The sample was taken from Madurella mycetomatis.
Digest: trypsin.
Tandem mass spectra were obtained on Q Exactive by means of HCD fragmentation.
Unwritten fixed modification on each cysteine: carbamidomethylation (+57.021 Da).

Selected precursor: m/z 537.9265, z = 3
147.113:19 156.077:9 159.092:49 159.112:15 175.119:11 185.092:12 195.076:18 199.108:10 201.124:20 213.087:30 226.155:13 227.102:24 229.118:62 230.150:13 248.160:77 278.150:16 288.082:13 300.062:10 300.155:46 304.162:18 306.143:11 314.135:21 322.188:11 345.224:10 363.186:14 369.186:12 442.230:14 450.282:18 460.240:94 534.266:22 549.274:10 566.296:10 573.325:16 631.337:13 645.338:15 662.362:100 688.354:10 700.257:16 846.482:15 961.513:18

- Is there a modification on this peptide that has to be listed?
  Nope.

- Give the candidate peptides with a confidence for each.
  NPKPEWGDDIPDTK
Est. probability: 99%

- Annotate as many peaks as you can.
  * 147.113 = y_1
* 248.160 = y_2
* 363.186 = y_3
* 460.240 = y_4
* 573.325 = y_5
* 688.354 = y_6
* 566.296 = b_5
* 230.150 = y_2-H2O
* 442.230 = y_4-H2O
* 195.076 = b_2-NH3
* 322.188 = b_3-H2O
* 549.274 = b_5-NH3
* 288.082 = int(GDD)
* 314.135 = int(PDT)
* 700.257 = int(PEWGDD)
* 159.092 = Imm-W
Probably mixed in: IDAIPDRFK (2+, m/z 537.80): b_2 229.118, b_3 300.155, y_3 450.282, y_5 662.362, y_7 846.482, y_8 961.513